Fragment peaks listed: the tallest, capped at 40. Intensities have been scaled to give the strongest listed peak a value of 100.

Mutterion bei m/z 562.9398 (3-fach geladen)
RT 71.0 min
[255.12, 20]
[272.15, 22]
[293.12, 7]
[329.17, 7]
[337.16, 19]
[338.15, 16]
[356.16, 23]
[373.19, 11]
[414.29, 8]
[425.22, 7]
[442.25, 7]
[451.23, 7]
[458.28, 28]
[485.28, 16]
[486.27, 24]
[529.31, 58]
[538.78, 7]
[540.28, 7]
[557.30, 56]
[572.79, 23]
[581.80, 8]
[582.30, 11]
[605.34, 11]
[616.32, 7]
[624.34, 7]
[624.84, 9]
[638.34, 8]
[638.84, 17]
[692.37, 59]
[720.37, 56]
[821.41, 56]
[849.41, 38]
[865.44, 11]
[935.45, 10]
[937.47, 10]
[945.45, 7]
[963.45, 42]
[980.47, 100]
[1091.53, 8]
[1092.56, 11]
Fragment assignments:
| m/z | ion |
|---|---|
| 373.19 | b(3) |
| 486.27 | b(4) |
| 557.30 | b(5) |
| 720.37 | b(6) |
| 849.41 | b(7) |
| 425.22 | b(7)(2+) |
| 963.45 | b(8) |
| 1091.53 | b(9) |
| 581.80 | b(10)(2+) |
| 638.34 | b(11)(2+) |
| 356.16 | b(3)-NH3 |
| 540.28 | b(5)-NH3 |
| 945.45 | b(8)-H2O |
| 572.79 | b(10)-H2O(2+) |
| 458.28 | a(4) |
| 529.31 | a(5) |
| 692.37 | a(6) |
| 821.41 | a(7) |
| 935.45 | a(8) |
Leading candidate: DRTIAYENKALMLC[+45.9877], 90%

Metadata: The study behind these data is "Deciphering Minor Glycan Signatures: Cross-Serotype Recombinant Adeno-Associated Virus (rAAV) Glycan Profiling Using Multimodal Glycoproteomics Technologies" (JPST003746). Experimental condition: organism: adeno-associated virus (recombinant vector); strain: AAV serotype 5; material: purified recombinant AAV vector preparation. Protein digestion was performed with Asp-N. The experiment used timsTOF fleX MALDI-2 as its mass spectrometer.